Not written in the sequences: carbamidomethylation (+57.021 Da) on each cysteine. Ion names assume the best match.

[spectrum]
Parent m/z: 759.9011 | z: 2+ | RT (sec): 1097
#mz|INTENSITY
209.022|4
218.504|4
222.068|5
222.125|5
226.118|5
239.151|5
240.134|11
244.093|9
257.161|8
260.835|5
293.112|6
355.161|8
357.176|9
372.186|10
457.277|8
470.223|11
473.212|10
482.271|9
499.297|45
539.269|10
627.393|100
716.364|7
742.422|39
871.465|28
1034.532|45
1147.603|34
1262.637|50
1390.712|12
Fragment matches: 499.297 = y4; 627.393 = y5 +K; 742.422 = y6 +D; 871.465 = y7 +E; 1034.532 = y8 +Y; 1147.603 = y9 +L; 1262.637 = y10 +D; 1390.712 = y11 +Q; 257.161 = b2 +KQ; 372.186 = b3 +D; 482.271 = y4-NH3; 239.151 = b2-H2O; 240.134 = b2-NH3; 355.161 = b3-NH3; 244.093 = int. QD; 293.112 = int. YE; 357.176 = int. QDL; 470.223 = int. EDKP
Peptide: KQDLYEDKPVQR
P(correct): 99%
Mods: none
Monoisotopic mass: 1517.7838 Da
Precursor error: +2.5 ppm
Matched intensity: 87%
Backbone bonds with an ion: 8 of 11
Organism: Leishmania mexicana
Observed mass: 1517.788 Da

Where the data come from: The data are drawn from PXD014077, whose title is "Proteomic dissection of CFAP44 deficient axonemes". The sample under study is from Leishmania mexicana MHOM/GT/2001/U1103. The sample: strain: MHOM/GT/2001/U1103 Cas9 T7; material: flagellar skeletons (axonemes) of promastigotes; genotype: parental (Cas9 T7); extract: detergent- and salt-insoluble flagellar skeleton fraction. Protein cleavage by trypsin. Which instrument and fragmentation? Q Exactive and HCD.